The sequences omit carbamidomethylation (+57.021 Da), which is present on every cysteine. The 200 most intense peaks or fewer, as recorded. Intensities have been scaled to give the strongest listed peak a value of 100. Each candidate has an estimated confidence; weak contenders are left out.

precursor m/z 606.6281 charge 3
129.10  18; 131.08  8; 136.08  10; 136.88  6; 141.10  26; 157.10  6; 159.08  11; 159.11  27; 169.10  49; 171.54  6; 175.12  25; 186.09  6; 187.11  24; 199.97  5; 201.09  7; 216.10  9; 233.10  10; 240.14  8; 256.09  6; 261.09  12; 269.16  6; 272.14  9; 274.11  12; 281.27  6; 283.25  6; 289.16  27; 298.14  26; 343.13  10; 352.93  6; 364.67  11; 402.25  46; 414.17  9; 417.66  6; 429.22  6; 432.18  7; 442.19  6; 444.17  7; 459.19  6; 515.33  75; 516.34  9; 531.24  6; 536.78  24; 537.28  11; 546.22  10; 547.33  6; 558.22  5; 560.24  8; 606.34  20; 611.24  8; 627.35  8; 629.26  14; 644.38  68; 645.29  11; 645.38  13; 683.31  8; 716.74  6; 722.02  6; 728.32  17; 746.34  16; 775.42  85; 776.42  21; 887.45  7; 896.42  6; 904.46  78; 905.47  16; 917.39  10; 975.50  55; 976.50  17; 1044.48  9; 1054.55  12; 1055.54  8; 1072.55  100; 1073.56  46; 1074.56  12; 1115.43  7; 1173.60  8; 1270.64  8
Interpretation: VSASDANTPAEMELLNR (99%)
Mods: none
Monoisotopic mass: 1816.8625 Da
Precursor error: -0.0 ppm
Backbone bonds with an ion: 12 of 16
Measured neutral mass: 1816.862 Da
Assignments: 131.08 int(SA-CO), 159.08 int(SA), 159.11 a2, 169.10 b2-H2O, 175.12 y1, 186.09 int(AN), 187.11 b2, 201.09 int(AE), 216.10 int(NT), 233.10 int(EM-CO), 240.14 b3-H2O, 256.09 int(ASD-H2O), 261.09 int(EM), 272.14 y2-NH3, 274.11 int(ASD), 289.16 y2, 298.14 int(PAE), 402.25 y3, 442.19 b5-H2O, 515.33 y4, 516.34 y4 M+1, 531.24 b6, 536.78 y9(2+), 537.28 y9(2+) M+1, 558.22 int(PAEME), 627.35 y5-NH3, 644.38 y5, 645.29 b7, 645.38 y5 M+1, 728.32 b8-H2O, 746.34 b8, 775.42 y6, 776.42 y6 M+1, 896.42 b10-H2O, 904.46 y7, 905.47 y7 M+1, 975.50 y8, 976.50 y8 M+1, 1054.55 y9-H2O, 1072.55 y9, 1073.56 y9 M+1, 1074.56 y9 M+2, 1173.60 y10

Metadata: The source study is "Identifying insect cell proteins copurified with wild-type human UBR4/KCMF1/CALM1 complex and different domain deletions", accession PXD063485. The sample material stems from Trichoplusia ni. The sample: strain: High Five cells; material: purified recombinant human UBR4/KCMF1/CALM1 complex with copurified insect proteins; extract: HisTrap affinity and size-exclusion purification. The enzyme used for digestion was trypsin. Recorded with HCD fragmentation (instrument: Orbitrap Exploris 480).